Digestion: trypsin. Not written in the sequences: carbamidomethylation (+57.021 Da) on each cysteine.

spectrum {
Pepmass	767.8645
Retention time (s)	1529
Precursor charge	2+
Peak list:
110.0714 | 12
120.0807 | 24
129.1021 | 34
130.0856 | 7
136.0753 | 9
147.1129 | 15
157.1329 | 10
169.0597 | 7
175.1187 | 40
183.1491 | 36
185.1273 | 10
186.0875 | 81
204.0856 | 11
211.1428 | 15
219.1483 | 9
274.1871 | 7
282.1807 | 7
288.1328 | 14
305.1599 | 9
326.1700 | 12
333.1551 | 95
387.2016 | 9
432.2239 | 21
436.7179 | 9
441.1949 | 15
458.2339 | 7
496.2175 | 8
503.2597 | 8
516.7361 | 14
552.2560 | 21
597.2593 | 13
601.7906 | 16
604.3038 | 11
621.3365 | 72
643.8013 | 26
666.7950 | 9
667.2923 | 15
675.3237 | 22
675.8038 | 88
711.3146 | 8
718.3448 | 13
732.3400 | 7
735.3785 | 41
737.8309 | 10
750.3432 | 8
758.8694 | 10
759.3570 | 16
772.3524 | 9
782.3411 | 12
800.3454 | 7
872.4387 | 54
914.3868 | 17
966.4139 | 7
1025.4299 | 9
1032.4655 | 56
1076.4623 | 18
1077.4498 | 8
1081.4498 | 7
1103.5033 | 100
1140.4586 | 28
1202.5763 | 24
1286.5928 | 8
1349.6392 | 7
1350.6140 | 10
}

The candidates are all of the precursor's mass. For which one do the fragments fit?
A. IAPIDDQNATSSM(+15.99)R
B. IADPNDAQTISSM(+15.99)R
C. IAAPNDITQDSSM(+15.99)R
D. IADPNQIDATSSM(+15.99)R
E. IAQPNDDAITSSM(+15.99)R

Final answer: A, IAPIDDQNATSSM(+15.99)R. The b and y ions that match come to 11 for A, 6 for B, 6 for C, 7 for D and 7 for E.

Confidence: very strong, 99%
Peak labels: 157.1329 -> a2; 175.1187 -> y1; 185.1273 -> b2; 282.1807 -> b3; 326.1700 -> internal PID; 441.1949 -> internal PIDD; 496.2175 -> y4; 597.2593 -> y5; 604.3038 -> y6-CH4SO; 643.8013 -> y12-CH4SO^2; 666.7950 -> y12-H2O^2; 667.2923 -> y12-NH3^2; 675.8038 -> y12^2; 711.3146 -> y13^2; 718.3448 -> y7-CH4SO; 735.3785 -> b7-H2O; 758.8694 -> p-H2O^2; 759.3570 -> p-NH3^2; 782.3411 -> y7; 1025.4299 -> y9; 1076.4623 -> y10-CH4SO; 1140.4586 -> y10; 1286.5928 -> y12-CH4SO; 1350.6140 -> y12